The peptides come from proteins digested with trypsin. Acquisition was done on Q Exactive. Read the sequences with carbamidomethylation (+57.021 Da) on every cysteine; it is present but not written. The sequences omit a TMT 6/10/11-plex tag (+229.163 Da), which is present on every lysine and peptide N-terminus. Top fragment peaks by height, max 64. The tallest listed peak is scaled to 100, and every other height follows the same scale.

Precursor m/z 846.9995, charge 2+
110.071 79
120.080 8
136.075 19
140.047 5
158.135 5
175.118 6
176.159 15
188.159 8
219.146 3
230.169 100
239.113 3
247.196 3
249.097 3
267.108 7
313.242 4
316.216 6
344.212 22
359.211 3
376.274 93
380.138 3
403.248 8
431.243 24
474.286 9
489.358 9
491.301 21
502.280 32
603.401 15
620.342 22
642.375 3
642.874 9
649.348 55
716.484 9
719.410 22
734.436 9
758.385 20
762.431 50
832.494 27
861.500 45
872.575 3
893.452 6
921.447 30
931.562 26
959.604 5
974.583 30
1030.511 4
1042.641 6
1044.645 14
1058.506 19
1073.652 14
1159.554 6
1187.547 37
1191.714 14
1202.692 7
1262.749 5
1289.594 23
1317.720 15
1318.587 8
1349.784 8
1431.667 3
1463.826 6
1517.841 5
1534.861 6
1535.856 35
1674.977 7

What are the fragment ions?
376.274: y1, 491.301: y2, 620.342: y3, 719.410: y4, 832.494: y5, 931.562: y6, 1044.645: y7, 1191.714: y8, 1262.749: y9, 1349.784: y10, 344.212: b1, 431.243: b2, 502.280: b3, 649.348: b4, 762.431: b5, 861.500: b6, 974.583: b7, 1073.652: b8, 1202.692: b9, 1317.720: b10, 316.216: a1, 403.248: a2, 474.286: a3, 734.436: a5, 120.080: imm(F), 230.169: intact tag

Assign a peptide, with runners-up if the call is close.
NSAFIVLVEDK, probability 0.99